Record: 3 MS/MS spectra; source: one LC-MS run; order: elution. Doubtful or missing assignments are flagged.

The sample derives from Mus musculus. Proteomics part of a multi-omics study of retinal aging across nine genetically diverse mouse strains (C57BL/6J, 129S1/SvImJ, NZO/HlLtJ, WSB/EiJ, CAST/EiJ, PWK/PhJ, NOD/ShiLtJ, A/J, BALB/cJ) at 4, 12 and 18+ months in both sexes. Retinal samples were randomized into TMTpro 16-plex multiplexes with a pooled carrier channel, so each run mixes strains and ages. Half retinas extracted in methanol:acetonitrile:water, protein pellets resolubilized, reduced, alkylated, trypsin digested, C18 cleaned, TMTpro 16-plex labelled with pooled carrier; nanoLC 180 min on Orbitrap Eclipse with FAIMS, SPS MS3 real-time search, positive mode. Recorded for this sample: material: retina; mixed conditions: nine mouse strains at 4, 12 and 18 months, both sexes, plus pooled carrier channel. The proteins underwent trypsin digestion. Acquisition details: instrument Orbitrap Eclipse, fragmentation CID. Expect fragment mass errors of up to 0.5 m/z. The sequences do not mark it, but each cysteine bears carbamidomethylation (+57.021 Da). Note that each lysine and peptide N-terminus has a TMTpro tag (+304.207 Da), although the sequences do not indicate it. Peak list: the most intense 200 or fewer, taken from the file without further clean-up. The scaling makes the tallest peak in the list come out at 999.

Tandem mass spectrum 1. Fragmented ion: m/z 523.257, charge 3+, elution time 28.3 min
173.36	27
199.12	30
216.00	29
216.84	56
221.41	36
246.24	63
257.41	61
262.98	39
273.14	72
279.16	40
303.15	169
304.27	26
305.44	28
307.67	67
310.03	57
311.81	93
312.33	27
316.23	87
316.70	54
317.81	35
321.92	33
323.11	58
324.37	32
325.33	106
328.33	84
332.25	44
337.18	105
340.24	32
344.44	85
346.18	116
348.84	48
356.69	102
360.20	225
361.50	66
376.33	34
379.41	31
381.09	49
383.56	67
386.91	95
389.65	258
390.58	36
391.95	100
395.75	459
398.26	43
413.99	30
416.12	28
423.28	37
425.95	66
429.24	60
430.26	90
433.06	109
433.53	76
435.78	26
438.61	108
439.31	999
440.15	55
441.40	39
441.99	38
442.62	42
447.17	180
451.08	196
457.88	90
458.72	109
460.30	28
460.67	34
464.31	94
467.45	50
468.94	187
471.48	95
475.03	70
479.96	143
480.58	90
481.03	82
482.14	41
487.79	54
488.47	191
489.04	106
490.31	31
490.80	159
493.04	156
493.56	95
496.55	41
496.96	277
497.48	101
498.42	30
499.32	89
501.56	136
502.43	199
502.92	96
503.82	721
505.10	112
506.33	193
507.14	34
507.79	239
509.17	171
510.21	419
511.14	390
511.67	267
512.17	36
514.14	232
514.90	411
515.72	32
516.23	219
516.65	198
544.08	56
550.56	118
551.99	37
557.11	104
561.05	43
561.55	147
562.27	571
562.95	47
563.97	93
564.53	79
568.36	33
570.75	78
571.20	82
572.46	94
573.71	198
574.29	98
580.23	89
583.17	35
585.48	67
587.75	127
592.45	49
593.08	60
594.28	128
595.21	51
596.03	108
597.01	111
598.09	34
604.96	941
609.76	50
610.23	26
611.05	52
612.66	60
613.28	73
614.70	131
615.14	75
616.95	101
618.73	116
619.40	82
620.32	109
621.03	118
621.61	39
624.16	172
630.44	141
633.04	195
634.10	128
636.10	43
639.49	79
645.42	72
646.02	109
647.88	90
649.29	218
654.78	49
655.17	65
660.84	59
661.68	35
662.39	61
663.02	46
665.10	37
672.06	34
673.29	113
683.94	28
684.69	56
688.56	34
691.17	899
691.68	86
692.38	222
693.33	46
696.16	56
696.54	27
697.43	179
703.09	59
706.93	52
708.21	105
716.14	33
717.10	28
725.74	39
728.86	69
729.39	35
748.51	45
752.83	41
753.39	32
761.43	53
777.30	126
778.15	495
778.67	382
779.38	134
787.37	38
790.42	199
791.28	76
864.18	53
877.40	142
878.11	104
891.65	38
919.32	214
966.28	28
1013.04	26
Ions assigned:
m/z 604.96: y5+
m/z 395.75: y7++ +GQ
m/z 439.31: y8++ +S
m/z 503.82: y9++ +E
m/z 562.27: b3+ +SAV
m/z 691.17: b4+ +E
m/z 778.15: b5+ +S
m/z 697.43: b11++
m/z 673.29: b4-H2O+
First choice: SAVESGQADDER [0.80]
Observed mass: 1566.749 Da

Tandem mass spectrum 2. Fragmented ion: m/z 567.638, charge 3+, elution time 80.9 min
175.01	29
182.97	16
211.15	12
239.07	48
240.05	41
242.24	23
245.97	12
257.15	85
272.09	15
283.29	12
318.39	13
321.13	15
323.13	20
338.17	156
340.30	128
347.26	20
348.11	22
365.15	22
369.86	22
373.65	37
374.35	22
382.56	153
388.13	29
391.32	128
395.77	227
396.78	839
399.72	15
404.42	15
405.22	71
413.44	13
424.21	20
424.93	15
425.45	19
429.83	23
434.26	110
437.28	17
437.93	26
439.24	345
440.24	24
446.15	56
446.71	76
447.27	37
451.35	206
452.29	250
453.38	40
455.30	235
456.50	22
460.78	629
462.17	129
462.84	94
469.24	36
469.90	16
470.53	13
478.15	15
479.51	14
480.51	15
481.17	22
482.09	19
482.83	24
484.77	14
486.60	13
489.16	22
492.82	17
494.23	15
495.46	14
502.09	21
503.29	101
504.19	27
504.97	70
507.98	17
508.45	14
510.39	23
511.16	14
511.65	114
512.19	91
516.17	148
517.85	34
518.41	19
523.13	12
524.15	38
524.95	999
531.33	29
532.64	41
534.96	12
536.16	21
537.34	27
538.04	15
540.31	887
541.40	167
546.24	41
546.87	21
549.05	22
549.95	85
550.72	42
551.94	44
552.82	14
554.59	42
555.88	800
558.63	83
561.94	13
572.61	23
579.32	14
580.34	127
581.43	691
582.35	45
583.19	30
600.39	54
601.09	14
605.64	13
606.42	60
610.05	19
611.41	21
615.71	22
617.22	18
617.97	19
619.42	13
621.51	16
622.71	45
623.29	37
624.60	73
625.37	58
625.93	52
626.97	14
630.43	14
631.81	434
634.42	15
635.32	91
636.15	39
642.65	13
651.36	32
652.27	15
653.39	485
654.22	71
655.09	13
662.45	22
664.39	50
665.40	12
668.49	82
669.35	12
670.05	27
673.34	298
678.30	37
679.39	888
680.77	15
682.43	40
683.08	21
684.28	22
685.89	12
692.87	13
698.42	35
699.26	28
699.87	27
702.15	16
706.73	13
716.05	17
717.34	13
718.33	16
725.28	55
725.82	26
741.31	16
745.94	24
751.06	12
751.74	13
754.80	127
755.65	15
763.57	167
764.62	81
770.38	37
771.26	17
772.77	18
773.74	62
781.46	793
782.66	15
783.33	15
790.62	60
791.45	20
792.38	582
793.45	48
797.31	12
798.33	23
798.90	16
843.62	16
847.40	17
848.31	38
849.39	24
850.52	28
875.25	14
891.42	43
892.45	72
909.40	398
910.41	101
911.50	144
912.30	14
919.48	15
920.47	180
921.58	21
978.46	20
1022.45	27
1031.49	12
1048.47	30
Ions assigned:
m/z 338.17: y2+ +YR
m/z 439.24: y3+ +T
m/z 540.31: y4+ +T
m/z 653.39: y5+ +L
m/z 781.46: y6+ +Q
m/z 391.32: y6++
m/z 909.40: y7+ +Q
m/z 455.30: y7++
m/z 511.65: y8++ +I
m/z 434.26: b1+ +E
m/z 679.39: b3+ +MN
m/z 340.30: b3++
m/z 792.38: b4+ +I
m/z 396.78: b4++
m/z 920.47: b5+ +Q
m/z 460.78: b5++
m/z 1048.47: b6+ +Q
m/z 524.95: b6++
m/z 581.43: b7++ +L
m/z 631.81: b8++ +T
m/z 635.32: y5-H2O+
m/z 673.34: b9-H2O++
m/z 537.34: a2+
m/z 651.36: a3+
m/z 440.24: y3+ 13C
m/z 541.40: y4+ 13C
m/z 636.15: y5-H2O+ 13C
m/z 654.22: y5+ 13C
m/z 793.45: b4+ 13C
m/z 910.41: y7+ 13C
m/z 921.58: b5+ 13C
First choice: EMNIQQLTTYR [0.99]
Modifications: only the fixed ones | Share of listed intensity explained: 59% | Backbone bonds with an ion: 8 of 10 | Observed mass: 1699.892 Da

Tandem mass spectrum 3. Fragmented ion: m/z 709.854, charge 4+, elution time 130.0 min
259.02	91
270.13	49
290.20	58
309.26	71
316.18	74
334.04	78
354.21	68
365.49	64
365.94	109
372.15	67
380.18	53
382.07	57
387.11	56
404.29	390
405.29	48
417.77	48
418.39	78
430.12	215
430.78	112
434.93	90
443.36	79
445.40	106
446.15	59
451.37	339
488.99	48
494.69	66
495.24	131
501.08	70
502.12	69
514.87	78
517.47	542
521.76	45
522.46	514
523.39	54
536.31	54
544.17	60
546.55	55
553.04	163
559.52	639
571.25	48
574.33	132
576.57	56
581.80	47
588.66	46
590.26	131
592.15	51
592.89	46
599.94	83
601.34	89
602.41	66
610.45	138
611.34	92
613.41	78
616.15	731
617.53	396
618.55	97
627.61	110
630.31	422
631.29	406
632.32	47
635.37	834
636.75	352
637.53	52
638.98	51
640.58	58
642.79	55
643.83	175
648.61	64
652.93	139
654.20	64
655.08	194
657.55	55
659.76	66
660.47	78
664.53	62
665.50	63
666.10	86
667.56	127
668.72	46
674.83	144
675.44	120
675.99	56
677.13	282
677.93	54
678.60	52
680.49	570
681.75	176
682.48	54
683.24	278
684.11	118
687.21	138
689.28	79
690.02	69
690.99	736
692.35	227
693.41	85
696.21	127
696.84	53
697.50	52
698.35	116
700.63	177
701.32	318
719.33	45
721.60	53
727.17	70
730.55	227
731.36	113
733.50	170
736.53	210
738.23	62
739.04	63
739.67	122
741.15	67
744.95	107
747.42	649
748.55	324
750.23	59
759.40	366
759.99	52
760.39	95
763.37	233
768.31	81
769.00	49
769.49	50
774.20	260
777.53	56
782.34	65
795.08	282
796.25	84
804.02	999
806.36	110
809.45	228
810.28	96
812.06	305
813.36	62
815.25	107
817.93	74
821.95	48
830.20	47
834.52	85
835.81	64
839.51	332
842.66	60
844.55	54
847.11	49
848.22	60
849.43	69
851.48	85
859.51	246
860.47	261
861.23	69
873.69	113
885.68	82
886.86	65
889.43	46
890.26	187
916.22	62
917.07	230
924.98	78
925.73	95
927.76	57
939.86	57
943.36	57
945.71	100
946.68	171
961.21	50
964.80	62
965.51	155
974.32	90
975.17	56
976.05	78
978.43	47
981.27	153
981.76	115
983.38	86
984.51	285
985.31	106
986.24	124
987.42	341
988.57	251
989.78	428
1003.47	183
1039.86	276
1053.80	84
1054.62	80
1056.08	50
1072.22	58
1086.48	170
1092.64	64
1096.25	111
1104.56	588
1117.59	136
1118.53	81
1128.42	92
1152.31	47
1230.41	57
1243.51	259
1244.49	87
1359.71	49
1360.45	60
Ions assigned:
m/z 290.20: y2+ +DR
m/z 404.29: y3+ +N
m/z 517.47: y4+ +L
m/z 630.31: y5+ +L
m/z 759.40: y6+ +E
m/z 610.45: y10++
m/z 674.83: y11++ +E
m/z 739.67: y12++ +E
m/z 804.02: y13++ +E
m/z 860.47: y14++ +L
m/z 989.78: y16++ +EE
m/z 418.39: b1+ +I
m/z 617.53: b3+ +AQ
m/z 730.55: b4+ +L
m/z 859.51: b5+ +E
m/z 1117.59: b7+ +EE
m/z 744.95: b10++ +LEE
m/z 809.45: b11++ +E
m/z 873.69: b12++ +Q
m/z 917.07: b13++ +S
m/z 974.32: b14++ +N
m/z 1039.86: b15++ +M
m/z 405.29: y3+ 13C
m/z 618.55: b3+ 13C
m/z 731.36: b4+ 13C
m/z 1118.53: b7+ 13C
First choice: IAQLEEELEEEQSNMELLNDR [0.99]
Modifications: only the fixed ones | Share of listed intensity explained: 22% | Backbone bonds with an ion: 17 of 20 | Observed mass: 2835.387 Da